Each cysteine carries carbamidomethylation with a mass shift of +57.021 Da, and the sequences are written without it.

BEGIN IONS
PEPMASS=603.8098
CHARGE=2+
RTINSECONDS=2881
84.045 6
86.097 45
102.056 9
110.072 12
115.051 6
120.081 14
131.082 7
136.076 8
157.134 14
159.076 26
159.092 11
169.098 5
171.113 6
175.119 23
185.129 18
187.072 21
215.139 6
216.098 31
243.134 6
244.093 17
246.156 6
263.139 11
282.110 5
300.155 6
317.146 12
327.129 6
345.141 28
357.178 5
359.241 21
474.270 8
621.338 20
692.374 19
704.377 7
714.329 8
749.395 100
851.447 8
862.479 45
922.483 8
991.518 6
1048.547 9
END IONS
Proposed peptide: TGGELGAFDLAR (prob. 99%)
Modified residues: none
Theoretical neutral mass: 1205.6041 Da
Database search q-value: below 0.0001
Source protein: Amidohydrolase (FRAAL0327, Q0RTU5)
Residues: 72-83
Taxon: Frankia alni
Fragment annotation: 84.045 E-H2O immonium, 86.097 L/I immonium, 102.056 E immonium, 115.051 internal-GG, 120.081 F immonium, 131.082 a2, 157.134 internal-LA-CO, 159.076 b2, 171.113 internal-LG, 175.119 y1, 185.129 internal-LA, 187.072 internal-GE, 215.139 internal-EL-CO, 216.098 b3, 243.134 internal-EL, 244.093 internal-GGE, 246.156 y2, 300.155 internal-GEL, 317.146 a4, 327.129 b4-H2O, 345.141 b4, 357.178 internal-GGEL, 359.241 y3, 474.270 y4, 621.338 y5, 692.374 y6, 749.395 y7, 862.479 y8, 991.518 y9, 1048.547 y10

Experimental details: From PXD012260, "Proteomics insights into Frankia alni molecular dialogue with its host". Derived from Frankia alni ACN14a. Conditions of this sample: strain: ACN14a. Digestion protease: trypsin. Analysis was carried out on Q Exactive.